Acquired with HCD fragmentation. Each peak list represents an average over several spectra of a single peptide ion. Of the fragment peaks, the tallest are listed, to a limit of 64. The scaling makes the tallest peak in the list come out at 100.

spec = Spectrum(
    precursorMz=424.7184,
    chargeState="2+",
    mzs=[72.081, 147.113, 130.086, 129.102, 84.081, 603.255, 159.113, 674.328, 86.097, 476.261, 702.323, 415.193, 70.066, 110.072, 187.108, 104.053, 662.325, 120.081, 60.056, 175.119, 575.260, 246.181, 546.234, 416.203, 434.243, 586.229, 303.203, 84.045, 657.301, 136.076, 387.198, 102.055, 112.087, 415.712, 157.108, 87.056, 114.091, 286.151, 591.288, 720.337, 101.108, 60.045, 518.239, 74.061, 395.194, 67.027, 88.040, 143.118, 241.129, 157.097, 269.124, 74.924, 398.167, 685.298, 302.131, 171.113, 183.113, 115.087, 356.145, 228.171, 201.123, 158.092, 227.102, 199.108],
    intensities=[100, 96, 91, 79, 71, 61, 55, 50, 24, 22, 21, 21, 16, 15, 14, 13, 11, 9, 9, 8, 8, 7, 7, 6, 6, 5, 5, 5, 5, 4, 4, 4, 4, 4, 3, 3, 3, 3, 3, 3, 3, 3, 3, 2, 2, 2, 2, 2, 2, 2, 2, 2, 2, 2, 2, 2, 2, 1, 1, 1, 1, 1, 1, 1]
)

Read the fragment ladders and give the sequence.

The 2+ precursor at m/z 424.7184 corresponds to a neutral mass of 847.422 Da.

The y-ion series, read from the C-terminus, with a start of 19.018 (water plus a proton):
y1 147.113: +128.095 = K
y2 246.181: +99.068 = V
y3 303.203: +57.022 = G
y4 434.243: +131.040 = M
Delta (MH+ - last y): 414.19 = an open gap

b ladder from the N-terminus, baseline proton = 1.007:
b2 286.151: +285.144 = a gap that could be E + R, or V + W
b3 415.193: +129.042 = E
b4 546.234: +131.041 = M
b5 603.255: +57.021 = G
b6 702.323: +99.068 = V
Gap from the last b ion to MH+ - H2O: 128.10 = K

Partial sequence: <285.144>EMGVK.

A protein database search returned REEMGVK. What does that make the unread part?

RE weighs 285.144, for the gap of 285.144.
Calculated mass 847.422 Da; observed 847.422 Da.

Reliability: 0.99
What each peak is: {"72.081": "Imm-V", "147.113": "y1", "130.086": "y1-NH3", "129.102": "y1-H2O", "84.081": "Imm-K-NH3", "603.255": "b5", "674.328": "a6", "702.323": "b6", "415.193": "b3", "104.053": "Imm-M", "575.260": "a5", "246.181": "y2", "546.234": "b4", "416.203": "p-NH3²⁺", "434.243": "y4", "586.229": "b5-NH3", "303.203": "y3", "84.045": "Imm-E-H2O", "387.198": "a3", "102.055": "Imm-E", "112.087": "Imm-R-NH3", "415.712": "p-H2O²⁺", "286.151": "b2", "101.108": "Imm-K", "518.239": "a4", "157.097": "int GV", "269.124": "b2-NH3", "398.167": "b3-NH3", "685.298": "b6-NH3", "302.131": "b5²⁺", "228.171": "y2-H2O"}